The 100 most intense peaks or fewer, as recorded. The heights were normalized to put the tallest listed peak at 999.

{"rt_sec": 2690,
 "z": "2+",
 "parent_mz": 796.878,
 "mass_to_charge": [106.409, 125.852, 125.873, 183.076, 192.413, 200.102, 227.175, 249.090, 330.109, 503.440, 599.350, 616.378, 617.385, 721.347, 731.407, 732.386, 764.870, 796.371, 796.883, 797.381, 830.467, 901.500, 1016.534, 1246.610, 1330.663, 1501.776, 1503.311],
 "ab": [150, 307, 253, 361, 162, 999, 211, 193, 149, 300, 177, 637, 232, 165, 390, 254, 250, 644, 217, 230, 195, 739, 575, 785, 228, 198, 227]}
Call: AQM(+15.99)TEDAVDAERLK
How sure: 99%
Calculated mass: 1591.7512 Da
Peptide ends: one end was not made by the enzyme
Order not shown by the fragments: A1-Q2, T4-E5, A10-K14
Fragment matches: 616.378 y5, 731.407 y6, 830.467 y7, 901.500 y8, 1016.534 y9, 1246.610 y11, 200.102 b2, 599.350 y5-NH3, 183.076 b2-NH3, 330.109 b3-NH3, 796.883 precursor 2+, 249.090 internal M(+15.99)T, 617.385 y5 isotope, 797.381 precursor 2+ isotope

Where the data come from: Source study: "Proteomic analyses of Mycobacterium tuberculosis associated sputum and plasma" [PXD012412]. The study's record names Mycobacterium tuberculosis and Homo sapiens. Sample conditions: extract: FASP tryptic digest. The sample was digested using trypsin. Fragmentation: HCD; instrument: Q Exactive.